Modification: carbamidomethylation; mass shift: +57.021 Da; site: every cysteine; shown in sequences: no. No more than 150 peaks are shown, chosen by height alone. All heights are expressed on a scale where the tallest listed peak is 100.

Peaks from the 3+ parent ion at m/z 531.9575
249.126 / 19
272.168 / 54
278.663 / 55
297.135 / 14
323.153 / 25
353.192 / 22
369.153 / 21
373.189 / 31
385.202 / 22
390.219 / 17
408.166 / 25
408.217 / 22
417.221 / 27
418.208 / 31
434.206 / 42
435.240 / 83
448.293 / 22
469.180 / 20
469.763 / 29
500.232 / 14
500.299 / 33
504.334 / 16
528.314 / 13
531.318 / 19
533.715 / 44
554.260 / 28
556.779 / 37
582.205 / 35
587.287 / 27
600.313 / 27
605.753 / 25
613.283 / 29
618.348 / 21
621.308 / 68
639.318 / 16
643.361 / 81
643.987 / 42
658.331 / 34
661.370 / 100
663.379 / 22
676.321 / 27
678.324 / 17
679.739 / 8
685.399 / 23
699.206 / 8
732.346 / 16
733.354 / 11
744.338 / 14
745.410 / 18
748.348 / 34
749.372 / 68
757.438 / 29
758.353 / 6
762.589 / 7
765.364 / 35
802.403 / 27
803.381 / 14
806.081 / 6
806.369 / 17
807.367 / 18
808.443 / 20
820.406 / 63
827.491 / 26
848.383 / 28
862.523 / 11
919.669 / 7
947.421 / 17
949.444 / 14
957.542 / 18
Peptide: NGKIFTIAQWYPR
Conf.: almost certain
Elemental formula: C76H112N20O18; Share of listed intensity explained: 35%; Cleavages seen: 6 of 12; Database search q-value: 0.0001; Precursor neutral mass: 1592.851 Da; Order not fixed by the main ion series: N1-T6, P12-R13
Explained peaks:
272.168	y2
417.221	y3-H2O
418.208	y3-NH3
435.240	y3
621.308	y4
643.361	b6-H2O
661.370	b6
732.346	y5-NH3
733.354	y5-NH3 13C
749.372	y5
757.438	b7-NH3
803.381	y6-NH3
820.406	y6
827.491	b8-H2O

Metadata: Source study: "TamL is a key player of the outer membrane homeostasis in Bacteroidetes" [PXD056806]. The sample analysed here came from Flavobacterium johnsoniae. Proteins were subjected to digestion with trypsin. Data acquired on timsTOF Pro.